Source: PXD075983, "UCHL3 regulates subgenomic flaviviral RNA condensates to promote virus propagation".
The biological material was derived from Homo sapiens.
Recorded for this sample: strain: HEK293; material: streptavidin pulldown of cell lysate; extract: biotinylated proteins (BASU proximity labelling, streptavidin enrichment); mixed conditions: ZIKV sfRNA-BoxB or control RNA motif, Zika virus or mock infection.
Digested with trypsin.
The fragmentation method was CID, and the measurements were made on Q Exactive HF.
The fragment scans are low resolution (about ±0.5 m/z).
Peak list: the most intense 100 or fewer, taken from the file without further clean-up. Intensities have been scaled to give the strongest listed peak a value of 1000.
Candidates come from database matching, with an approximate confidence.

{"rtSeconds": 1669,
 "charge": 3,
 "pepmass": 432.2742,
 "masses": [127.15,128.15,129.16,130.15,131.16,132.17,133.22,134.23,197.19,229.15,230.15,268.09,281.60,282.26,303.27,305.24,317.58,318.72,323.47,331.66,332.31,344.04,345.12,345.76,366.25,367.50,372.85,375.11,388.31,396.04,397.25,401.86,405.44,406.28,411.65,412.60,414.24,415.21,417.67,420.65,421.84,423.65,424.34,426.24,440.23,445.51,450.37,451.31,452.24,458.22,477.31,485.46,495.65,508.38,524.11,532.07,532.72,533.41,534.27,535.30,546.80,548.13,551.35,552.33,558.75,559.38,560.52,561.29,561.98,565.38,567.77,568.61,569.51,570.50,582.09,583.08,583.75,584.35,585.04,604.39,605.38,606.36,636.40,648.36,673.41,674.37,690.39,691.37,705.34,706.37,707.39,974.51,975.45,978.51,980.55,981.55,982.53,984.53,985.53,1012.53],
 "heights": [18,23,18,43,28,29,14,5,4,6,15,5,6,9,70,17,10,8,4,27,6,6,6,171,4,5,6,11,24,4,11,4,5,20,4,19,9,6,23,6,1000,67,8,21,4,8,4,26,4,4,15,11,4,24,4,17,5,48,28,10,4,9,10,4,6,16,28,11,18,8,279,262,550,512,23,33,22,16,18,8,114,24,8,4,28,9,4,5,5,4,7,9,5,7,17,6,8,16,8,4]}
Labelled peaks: 451.31 [y1+ +K[TMTpro]] | 508.38 [y2+ +G] | 605.38 [y3+ +P] | 303.27 [y3++] | 406.28 [b1+ +[TMTpro]-T] | 345.76 [b4++ +AGR] | 673.41 [b4-NH3+] | 452.24 [y1+ M+1] | 606.36 [y3+ M+1] | 674.37 [b4-NH3+ M+1]
First choice: [TMTpro]-TAGRPGK[TMTpro]
Confidence: high, 90%
PTMs: a TMTpro tag on the N-terminus and a TMTpro tag on K7; Calculated mass: 1293.8014 Da; Error: -0.5 ppm; Species: Homo sapiens; Neutral mass: 1293.801 Da